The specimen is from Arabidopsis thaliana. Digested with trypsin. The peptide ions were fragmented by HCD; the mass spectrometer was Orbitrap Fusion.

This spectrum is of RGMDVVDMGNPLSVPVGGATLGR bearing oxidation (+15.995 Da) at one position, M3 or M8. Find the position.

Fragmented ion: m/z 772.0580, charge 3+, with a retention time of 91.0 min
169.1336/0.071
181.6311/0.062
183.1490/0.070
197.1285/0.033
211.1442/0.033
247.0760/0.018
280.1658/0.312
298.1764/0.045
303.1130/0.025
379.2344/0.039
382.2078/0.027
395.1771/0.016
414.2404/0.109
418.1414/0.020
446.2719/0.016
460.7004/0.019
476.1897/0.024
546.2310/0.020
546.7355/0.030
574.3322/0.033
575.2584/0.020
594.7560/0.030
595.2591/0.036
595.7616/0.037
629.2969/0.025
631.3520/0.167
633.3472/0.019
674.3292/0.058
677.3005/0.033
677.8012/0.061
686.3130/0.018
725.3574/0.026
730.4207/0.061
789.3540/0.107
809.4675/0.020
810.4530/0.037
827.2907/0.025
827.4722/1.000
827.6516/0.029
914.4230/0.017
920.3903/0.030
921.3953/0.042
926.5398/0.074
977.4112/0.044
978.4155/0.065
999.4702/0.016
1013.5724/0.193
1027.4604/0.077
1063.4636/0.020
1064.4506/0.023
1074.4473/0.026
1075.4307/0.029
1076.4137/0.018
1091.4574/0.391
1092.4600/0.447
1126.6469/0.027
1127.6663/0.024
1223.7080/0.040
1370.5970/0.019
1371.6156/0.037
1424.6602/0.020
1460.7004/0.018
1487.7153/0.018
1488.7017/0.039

M3 is the site: RGM(ox)DVVDMGNPLSVPVGGATLGR. For b4 at 476.1897, b6 at 674.3292 and b7 at 789.3540, M3 gives a match and placement on M8 gives none.

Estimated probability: 0.99
Annotation: internal VP-CO at 169.1336 | internal PL-CO at 183.1490 | internal VP at 197.1285 | internal PL at 211.1442 | internal DM at 247.0760 | internal PLS-H2O at 280.1658 | internal PLS at 298.1764 | internal MGN at 303.1130 | internal GNPL at 382.2078 | b7^2+ at 395.1771 | y9^2+ at 414.2404 | internal DMGN at 418.1414 | y4 at 446.2719 | b8^2+ at 460.7004 | b4 at 476.1897 | b10^2+ at 546.2310 | y6 at 574.3322 | b5 at 575.2584 | b11^2+ at 594.7560 | b11^2+ 13C at 595.2591 | b11^2+ 13C2 at 595.7616 | y7 at 631.3520 | b6 at 674.3292 | b13-NH3^2+ at 686.3130 | b7-CH4SO at 725.3574 | y8 at 730.4207 | b7 at 789.3540 | y9-H2O at 809.4675 | y9-NH3 at 810.4530 | y9 at 827.4722 | b8 at 920.3903 | y10 at 926.5398 | b9 at 977.4112 | y11 at 1013.5724 | b10-CH4SO at 1027.4604 | a10 at 1063.4636 | b10-NH3 at 1074.4473 | b10 at 1091.4574 | b10 13C at 1092.4600 | y12 at 1126.6469 | y13 at 1223.7080 | b13-H2O at 1370.5970 | b13-NH3 at 1371.6156 | b14 at 1487.7153